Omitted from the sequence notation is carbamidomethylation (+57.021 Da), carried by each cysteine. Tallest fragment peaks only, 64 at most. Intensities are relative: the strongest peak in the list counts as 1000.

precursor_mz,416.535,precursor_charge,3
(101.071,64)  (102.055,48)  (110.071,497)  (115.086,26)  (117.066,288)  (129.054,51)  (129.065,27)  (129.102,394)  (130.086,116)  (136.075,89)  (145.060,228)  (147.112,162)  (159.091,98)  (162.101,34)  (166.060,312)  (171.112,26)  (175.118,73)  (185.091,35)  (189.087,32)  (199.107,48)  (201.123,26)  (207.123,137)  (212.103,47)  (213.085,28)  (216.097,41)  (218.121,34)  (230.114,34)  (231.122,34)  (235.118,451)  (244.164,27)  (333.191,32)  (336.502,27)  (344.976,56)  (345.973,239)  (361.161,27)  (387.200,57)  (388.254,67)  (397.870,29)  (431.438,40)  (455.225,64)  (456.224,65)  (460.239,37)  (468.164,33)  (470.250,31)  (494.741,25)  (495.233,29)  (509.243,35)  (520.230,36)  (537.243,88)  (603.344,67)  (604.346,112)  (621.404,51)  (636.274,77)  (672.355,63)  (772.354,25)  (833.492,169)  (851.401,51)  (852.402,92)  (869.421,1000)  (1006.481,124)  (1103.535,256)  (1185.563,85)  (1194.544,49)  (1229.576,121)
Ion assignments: 110.071 is imm H | 117.066 is a2+ | 129.102 is y1-H2O+ | 130.086 is y1-NH3+ | 145.060 is b2+ | 147.112 is y1+ | 159.091 is imm W | 171.112 is int. PT-CO | 185.091 is int. SP | 189.087 is int. TS | 199.107 is int. PT | 207.123 is int. PH-CO | 235.118 is int. PH | 333.191 is y2+ | 361.161 is b4-H2O+ | 470.250 is y3+ | 494.741 is y8-H2O++ | 495.233 is y8-NH3++ | 537.243 is int. PTSNH | 852.402 is y7-NH3+ | 869.421 is y7+ | 1006.481 is y8+ | 1103.535 is y9+
Interpretation: GSPHPTSNHWK
Est. probability: 0.99
PTMs: none | Molecular formula: C55H78N18O16 | Intensity explained: 61% | Protein match: Ubiquitin carboxyl-terminal hydrolase 30 (USP30, Q70CQ3) | Location: 209-219 | Measured neutral mass: 1246.583 Da | Order not fixed by the main ion series: G1-S2, P5-N8

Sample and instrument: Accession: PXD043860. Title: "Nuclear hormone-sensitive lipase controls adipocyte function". Biological source: Homo sapiens. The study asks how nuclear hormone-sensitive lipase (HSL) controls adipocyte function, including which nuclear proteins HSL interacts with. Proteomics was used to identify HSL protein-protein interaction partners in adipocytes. The digesting enzyme was trypsin. MS used: Q Exactive. These are deconvoluted peaks, so an ion of higher charge, the precursor included, can appear at its 1+ m/z.